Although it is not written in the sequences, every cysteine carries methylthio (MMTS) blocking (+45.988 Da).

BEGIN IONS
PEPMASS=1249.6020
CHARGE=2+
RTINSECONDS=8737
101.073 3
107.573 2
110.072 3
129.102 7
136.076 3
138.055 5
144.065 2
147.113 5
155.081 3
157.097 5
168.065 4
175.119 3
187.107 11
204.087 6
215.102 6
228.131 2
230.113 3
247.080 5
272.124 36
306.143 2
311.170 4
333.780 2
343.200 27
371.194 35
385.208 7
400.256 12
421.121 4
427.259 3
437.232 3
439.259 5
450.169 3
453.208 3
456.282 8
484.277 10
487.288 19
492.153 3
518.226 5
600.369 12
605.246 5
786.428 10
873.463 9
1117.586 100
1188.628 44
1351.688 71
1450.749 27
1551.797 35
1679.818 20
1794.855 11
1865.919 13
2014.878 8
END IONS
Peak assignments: y1 +K 147.113 | y4 +GPV 400.256 | y5 +S 487.288 | y6 +L 600.369 | y8 +GE 786.428 | y9 +S 873.463 | y11 +PF 1117.586 | y12 +A 1188.628 | y13 +Y 1351.688 | y14 +V 1450.749 | y15 +T 1551.797 | y19 1865.919 | b2 +GV 157.097 | b3 +D 272.124 | b4 +V 371.194 | b5 +I 484.277 | a2 129.102 | a4 343.200 | a5 456.282 | internal-GP 155.081 | internal-VD-CO 187.107 | internal-VD 215.102 | internal-GAT 230.113 | internal-PFSGE 518.226 | Imm-Y 136.076
Peptide: GVDVICADGATVYAPFSGELSGPVK
Estimated confidence: almost certain
Next best: nothing close
Modifications: only the fixed ones
Formula: C110H172N26O36S2
Theoretical neutral mass: 2497.1869 Da
Backbone bonds with an ion: 16 of 24
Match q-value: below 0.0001
Measured neutral mass: 2497.189 Da

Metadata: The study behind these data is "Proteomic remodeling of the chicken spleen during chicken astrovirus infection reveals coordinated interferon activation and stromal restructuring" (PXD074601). In terms of species, the sample is from Gallus gallus. The sample: strain: specific-pathogen-free White Leghorn; material: spleen; time: 4 days post-infection. Enzyme used for proteolysis: trypsin. Data acquired on Q Exactive.